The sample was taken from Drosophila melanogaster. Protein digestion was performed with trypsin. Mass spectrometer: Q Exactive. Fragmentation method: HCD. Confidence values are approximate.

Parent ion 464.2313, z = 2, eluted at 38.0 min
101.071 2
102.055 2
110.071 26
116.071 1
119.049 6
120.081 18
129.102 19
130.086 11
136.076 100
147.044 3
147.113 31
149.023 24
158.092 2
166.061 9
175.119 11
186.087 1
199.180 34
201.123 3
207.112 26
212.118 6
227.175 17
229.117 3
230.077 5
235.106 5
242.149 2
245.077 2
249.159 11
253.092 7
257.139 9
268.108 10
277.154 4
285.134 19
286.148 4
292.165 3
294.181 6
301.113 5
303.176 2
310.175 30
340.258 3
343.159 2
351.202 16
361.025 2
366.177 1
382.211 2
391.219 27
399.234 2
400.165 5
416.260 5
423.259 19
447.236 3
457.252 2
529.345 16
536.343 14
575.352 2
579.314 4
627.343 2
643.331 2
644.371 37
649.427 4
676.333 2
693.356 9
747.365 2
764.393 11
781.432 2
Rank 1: YANDIGFK (secure, 99%)
Monoisotopic mass: 926.4498 Da; Error: -1.9 ppm; Explained intensity: 40%; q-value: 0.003
Peak annotations:
  136.08 immonium Y
  147.11 y1
  207.11 a2
  129.10 y1-H2O
  120.08 immonium F
  351.20 y3
  130.09 y1-NH3
  764.39 y7
  693.36 y6
  294.18 y2
  235.11 b2
  301.11 internal AND
  579.31 y5
  277.15 y2-NH3
  343.16 internal NDI
  676.33 y6-NH3
  747.37 y7-NH3